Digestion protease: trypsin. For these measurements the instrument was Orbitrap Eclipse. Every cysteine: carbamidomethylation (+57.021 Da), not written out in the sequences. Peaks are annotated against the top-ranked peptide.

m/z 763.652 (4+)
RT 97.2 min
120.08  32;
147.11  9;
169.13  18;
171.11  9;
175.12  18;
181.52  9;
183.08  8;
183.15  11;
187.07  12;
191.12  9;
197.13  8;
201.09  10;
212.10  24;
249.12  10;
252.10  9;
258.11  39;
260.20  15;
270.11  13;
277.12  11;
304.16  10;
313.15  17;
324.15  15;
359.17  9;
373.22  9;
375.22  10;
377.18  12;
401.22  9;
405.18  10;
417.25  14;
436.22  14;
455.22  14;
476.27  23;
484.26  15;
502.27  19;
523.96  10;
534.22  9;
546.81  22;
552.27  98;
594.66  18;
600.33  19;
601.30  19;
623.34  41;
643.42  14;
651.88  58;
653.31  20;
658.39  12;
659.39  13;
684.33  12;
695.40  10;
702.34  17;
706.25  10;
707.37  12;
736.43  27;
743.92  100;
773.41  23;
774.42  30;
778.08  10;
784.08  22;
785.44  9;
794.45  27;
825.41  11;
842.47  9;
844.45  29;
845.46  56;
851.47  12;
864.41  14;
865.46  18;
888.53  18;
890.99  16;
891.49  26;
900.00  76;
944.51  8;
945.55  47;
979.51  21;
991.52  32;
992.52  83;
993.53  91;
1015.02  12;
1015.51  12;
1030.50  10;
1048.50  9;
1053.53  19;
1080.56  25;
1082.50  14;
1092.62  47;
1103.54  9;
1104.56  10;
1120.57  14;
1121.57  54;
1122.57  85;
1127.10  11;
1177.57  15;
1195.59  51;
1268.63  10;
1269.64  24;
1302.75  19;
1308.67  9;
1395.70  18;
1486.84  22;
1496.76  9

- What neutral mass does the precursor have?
  Neutral mass: 3050.579 Da; formula: (m/z − 1.00728) × 4.

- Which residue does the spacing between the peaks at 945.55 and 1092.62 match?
  Observed 147.07, residue mass 147.07, matched to phenylalanine (F).

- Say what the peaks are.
  147.11 (y1) | 643.42 (y6) | 888.53 (y9) | 945.55 (y10) | 1092.62 (y11) | 546.81 (y11++) | 1302.75 (y13) | 651.88 (y13++) | 695.40 (y14++) | 1486.84 (y15) | 743.92 (y15++) | 794.45 (y16++) | 851.47 (y17++) | 900.00 (y18++) | 600.33 (y18+++) | 1127.10 (y22++) | 784.08 (y23+++) | 201.09 (b2) | 601.30 (b6) | 702.34 (b7) | 785.44 (y16-H2O++) | 842.47 (y17-H2O++) | 890.99 (y18-H2O++) | 891.49 (y18-NH3++) | 183.08 (b2-H2O) | 436.22 (b5-H2O) | 684.33 (b7-H2O) | 1120.57 (b11-H2O) | 313.15 (PNT internal) | 324.15 (PPE internal) | 401.22 (PVGF internal) | 455.22 (PELD internal) | 502.27 (PVGFT internal) | 552.27 (PPELD internal) | 120.08 (imm. F)

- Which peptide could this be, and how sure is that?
  EAPVGFTPPELDPNTPSPIFGGSTGGLLRK, 99%
Probably co-isolated: ADAFEFADQILER/2 at m/z 762.87, with 175.12 (y1) | 187.07 (b2) | 258.11 (b3) | 304.16 (y2) | 405.18 (b4) | 417.25 (y3) | 658.39 (y5) | 773.41 (y6) | 844.45 (y7) | 991.52 (y8)